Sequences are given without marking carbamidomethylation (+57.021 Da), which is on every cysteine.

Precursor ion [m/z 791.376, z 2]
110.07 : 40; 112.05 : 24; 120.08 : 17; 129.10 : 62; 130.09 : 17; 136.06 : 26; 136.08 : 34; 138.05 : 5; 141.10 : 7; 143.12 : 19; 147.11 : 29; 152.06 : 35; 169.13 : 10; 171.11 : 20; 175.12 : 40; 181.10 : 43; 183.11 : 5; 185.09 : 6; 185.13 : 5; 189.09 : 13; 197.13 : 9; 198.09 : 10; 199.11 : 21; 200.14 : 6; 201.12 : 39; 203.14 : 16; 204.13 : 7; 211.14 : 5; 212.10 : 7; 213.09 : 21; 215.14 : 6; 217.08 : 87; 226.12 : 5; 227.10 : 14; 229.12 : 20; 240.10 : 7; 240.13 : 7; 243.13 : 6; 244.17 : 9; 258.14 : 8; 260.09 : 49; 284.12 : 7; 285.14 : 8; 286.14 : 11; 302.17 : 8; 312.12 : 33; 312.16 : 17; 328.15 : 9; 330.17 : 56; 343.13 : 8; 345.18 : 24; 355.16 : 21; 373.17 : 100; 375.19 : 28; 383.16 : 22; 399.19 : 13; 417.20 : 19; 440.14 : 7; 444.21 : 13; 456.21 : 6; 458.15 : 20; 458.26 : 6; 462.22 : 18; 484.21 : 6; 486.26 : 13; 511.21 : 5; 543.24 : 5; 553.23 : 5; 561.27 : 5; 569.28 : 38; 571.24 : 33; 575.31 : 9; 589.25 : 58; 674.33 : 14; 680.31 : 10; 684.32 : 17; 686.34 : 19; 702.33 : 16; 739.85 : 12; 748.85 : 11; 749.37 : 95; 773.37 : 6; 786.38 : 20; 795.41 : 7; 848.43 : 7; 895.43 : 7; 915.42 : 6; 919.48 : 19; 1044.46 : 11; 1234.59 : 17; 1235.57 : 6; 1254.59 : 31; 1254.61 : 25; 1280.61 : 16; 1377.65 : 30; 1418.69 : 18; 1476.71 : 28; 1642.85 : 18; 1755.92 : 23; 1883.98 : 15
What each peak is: 175.12 [y1], 561.27 [y5], 786.38 [y8], 915.42 [y9], 1044.46 [y10], 1254.59 [y12], 199.11 [b2], 328.15 [b3], 543.24 [y5-H2O], 181.10 [b2-H2O], 171.11 [a2]
Peptide matches:
* TPEPLEEGPAEEAGR: probable
Elemental formula: C66H104N18O27; Intensity explained: 11%; Backbone bonds with an ion: 7 of 14; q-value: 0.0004; From protein: F-actin-uncapping protein LRRC16A (Carmil1, Q6EDY6); Species: Mus musculus

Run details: Source organism: Mus musculus. Recorded for this sample: strain: NOD; material: pancreatic islets. Digest: trypsin. Instrument | timsTOF. Multiply charged fragments may be listed at their singly charged m/z, since the data were charge-deconvoluted.